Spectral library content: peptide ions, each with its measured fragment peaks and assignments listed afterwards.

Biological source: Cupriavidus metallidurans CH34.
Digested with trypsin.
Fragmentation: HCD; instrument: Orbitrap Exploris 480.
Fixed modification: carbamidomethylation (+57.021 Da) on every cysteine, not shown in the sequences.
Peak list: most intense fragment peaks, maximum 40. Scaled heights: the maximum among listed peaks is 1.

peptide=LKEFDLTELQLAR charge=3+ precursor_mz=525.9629
158.0924, 0.10 "y1-NH3"
159.0920, 0.14
171.1130, 0.32
175.1186, 0.66 "y1"
187.1079, 0.24
187.1435, 0.10 "int LT-CO"
197.1287, 0.22 "int LT-H2O"
214.1550, 0.10
215.1395, 0.13 "int LT"
231.0961, 0.10 "int TE"
233.1637, 0.12
235.1481, 0.12
242.1519, 0.11
242.1862, 0.13 "b2"
246.1554, 0.33 "y2"
286.1400, 0.54
312.1591, 0.11
357.2137, 0.09
359.2393, 0.63 "y3"
374.1326, 0.10 "int EFD-H2O"
392.1449, 0.11 "int EFD"
469.2872, 0.09 "y4-H2O"
470.2738, 0.37 "y4-NH3"
487.2982, 1.00 "y4"
553.2526, 0.51
600.3840, 0.89 "y5"
604.2834, 0.14
633.3261, 0.34 "b5"
666.3380, 0.67
711.4162, 0.14 "y6-H2O"
712.4012, 0.10 "y6-NH3"
729.4235, 0.62 "y6"
746.4067, 0.18 "b6"
765.4091, 0.23
790.3658, 0.20
829.4396, 0.12 "b7-H2O"
830.4647, 0.21 "y7"
880.4364, 0.42
958.4862, 0.10 "b8-H2O"
976.4990, 0.14 "b8"
Probability correct: 99%